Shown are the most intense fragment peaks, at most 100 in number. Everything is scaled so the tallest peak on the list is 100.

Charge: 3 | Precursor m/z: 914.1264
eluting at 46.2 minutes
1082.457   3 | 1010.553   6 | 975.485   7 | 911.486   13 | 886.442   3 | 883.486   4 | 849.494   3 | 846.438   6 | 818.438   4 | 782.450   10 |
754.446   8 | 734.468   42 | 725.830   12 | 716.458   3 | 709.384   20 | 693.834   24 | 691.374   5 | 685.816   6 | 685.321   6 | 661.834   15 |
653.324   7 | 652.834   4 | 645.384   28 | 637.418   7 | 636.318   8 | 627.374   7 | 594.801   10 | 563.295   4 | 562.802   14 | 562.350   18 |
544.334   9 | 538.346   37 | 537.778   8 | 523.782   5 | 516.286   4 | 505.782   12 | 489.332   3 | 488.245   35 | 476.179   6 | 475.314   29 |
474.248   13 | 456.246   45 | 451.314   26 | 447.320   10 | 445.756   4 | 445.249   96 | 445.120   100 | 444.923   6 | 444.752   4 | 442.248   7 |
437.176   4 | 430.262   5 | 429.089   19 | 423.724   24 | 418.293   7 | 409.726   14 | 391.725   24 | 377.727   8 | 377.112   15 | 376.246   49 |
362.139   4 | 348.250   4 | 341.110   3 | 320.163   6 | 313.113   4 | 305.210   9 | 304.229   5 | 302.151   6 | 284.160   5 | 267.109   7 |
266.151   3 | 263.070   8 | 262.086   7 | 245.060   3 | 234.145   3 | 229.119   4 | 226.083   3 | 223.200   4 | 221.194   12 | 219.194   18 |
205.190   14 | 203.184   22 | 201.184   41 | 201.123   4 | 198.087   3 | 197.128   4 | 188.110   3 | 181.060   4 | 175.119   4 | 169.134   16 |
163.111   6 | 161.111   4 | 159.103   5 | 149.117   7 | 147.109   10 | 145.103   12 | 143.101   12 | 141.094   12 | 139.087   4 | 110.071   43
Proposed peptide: [+304.2054]-AVSM[+15.9949]HEVNM[+15.9949]DVVENDPVSK[+304.2054] - very strong, 99%
Theoretical neutral mass: 2739.3669 Da
Precursor mass error: -3.5 ppm
Explained intensity: 40%
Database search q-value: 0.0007
Protein match: Sodium/calcium exchanger 1 (Slc8a1, Q01728)
Protein positions: 387-405
Matched peaks: imm H (110.071) | int. PVS-H2O (266.151) | int. PVS (284.160) | whole tag (305.210) | a1 (348.250) | int. M[+15.9949]DV (362.139) | b1 (376.246) | int. NM[+15.9949]D (377.112) | b5(2+) (423.724) | a2 (447.320) | y1 (451.314) | b2 (475.314) | int. VNM[+15.9949]D (476.179) | b6(2+) (488.245) | b7(2+) (537.778) | y2 (538.346) | b3-H2O (544.334) | b3 (562.350) | b8(2+) (594.801) | y3 (637.418) | b4-CH4SO (645.384) | b4-H2O (691.374) | b4 (709.384) | y4-H2O (716.458) | b10(2+) (725.830) | y4 (734.468) | b5-CH4SO (782.450) | a5 (818.438) | b5 (846.438) | y5 (849.494) | b6-CH4SO (911.486) | b6 (975.485) | b7-CH4SO (1010.553)

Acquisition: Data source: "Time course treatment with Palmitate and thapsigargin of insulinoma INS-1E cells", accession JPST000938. Source species: Rattus rattus. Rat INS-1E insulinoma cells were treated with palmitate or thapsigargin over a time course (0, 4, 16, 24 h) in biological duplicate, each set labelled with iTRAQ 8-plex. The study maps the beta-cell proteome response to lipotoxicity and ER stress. The sample: material: INS-1E insulinoma cells; strain: INS-1E. Peptides were produced with trypsin as the protease. Acquired on LTQ Orbitrap Velos with HCD.